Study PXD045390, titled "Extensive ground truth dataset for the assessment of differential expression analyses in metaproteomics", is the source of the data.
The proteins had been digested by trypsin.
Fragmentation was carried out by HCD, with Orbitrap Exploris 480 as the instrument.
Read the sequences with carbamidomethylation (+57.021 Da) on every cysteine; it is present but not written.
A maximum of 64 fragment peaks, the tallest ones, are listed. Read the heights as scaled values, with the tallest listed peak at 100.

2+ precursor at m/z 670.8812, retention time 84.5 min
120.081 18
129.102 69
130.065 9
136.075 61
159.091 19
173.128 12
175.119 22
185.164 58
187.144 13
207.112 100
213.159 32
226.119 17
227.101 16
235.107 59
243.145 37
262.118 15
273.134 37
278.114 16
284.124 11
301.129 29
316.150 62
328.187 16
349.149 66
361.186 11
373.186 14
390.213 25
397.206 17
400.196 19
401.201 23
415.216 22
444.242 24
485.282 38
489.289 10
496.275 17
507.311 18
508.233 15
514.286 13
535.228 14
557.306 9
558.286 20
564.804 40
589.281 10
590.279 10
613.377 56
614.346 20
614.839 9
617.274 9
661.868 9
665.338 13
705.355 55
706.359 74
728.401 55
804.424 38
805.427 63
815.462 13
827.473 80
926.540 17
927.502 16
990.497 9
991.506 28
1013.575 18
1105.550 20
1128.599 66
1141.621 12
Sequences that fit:
1. IVDSVVDKPNVR	99%
Elemental formula: C58H101N17O19 | Calculated mass: 1339.7460 Da | Error: +1.4 ppm | Backbone bonds with an ion: 8 of 11 | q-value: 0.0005 | Precursor neutral mass: 1339.748 Da | Residues the ladder does not order: I1-V2, P9-V11
Ion assignments:
ion	m/z
y1 +R	175.119
y4 +PNV	485.282
y5 +K	613.377
y6 +D	728.401
y7 +V	827.473
y8 +V	926.540
y9 +S	1013.575
y10 +D	1128.599
y10++	564.804
b2 +IV	213.159
b3 +D	328.187
b4 +S	415.216
b5 +V	514.286
b4-H2O	397.206
b5-H2O	496.275
a2	185.164
precursor-H2O++	661.868
int. VDSV	401.201